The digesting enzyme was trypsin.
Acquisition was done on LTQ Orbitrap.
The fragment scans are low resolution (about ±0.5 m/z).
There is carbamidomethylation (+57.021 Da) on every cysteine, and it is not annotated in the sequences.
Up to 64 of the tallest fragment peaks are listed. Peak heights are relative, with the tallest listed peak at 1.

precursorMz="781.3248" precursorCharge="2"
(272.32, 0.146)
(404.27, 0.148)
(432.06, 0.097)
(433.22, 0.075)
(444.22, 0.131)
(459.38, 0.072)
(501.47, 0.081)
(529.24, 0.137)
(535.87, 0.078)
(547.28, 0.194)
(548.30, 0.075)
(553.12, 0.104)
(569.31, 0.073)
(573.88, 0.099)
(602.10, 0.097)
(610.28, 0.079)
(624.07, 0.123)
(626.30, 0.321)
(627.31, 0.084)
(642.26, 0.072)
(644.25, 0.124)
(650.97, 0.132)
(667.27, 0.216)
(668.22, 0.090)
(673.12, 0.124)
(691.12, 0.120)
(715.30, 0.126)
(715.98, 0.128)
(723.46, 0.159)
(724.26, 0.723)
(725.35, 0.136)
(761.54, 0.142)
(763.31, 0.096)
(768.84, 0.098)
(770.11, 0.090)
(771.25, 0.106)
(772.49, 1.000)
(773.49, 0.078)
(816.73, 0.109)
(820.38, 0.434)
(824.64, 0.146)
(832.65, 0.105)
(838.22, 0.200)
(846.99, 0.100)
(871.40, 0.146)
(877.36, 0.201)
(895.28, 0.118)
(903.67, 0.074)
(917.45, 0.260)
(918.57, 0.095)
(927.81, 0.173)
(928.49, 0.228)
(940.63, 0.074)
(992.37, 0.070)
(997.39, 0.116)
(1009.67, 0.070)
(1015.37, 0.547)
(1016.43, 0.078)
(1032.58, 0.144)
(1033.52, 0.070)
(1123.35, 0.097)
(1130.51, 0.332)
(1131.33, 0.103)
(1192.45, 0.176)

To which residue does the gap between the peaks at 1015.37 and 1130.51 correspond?
The observed gap, 115.14, agrees with the residue mass of aspartate (D), 115.03.

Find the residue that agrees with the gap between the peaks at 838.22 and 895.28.
Here the gap is 57.06, a match for glycine (G) with its residue mass of 57.02.

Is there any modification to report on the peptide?
Yes. The peptide carries the following: phosphorylation on S15.

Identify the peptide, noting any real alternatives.
GGFGLDSGFGGGGGS(ph)PR 99%

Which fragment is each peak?
- 272.32: y(2)
- 404.27: a(5)
- 432.06: b(5)
- 459.38: y(11)-H3PO4++
- 529.24: b(6)-H2O
- 547.28: b(6)
- 548.30: b(6) isotope
- 553.12: y(5)
- 569.31: y(7)-H3PO4
- 610.28: y(6)
- 626.30: y(8)-H3PO4
- 627.31: y(8)-H3PO4 isotope
- 650.97: y(14)++
- 667.27: y(7)
- 668.22: y(7) isotope
- 724.26: y(8)
- 725.35: y(8) isotope
- 772.49: precursor-H2O++
- 820.38: b(9)-H2O
- 838.22: b(9)
- 871.40: y(9)
- 877.36: b(10)-H2O
- 895.28: b(10)
- 917.45: y(11)-H3PO4
- 918.57: y(11)-H3PO4 isotope
- 928.49: y(10)
- 992.37: b(12)-NH3
- 997.39: y(11)-H2O
- 1009.67: b(12)
- 1015.37: y(11)
- 1016.43: y(11) isotope
- 1032.58: y(12)-H3PO4
- 1033.52: y(12)-H3PO4 isotope
- 1123.35: b(14)
- 1130.51: y(12)
- 1131.33: y(12) isotope
- 1192.45: b(15)-H3PO4

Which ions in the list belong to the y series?
y2, y5, y6, y7, y8, y9, y10, y11, y12 and y14.

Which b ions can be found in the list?
b5, b6, b9, b10, b12 and b14.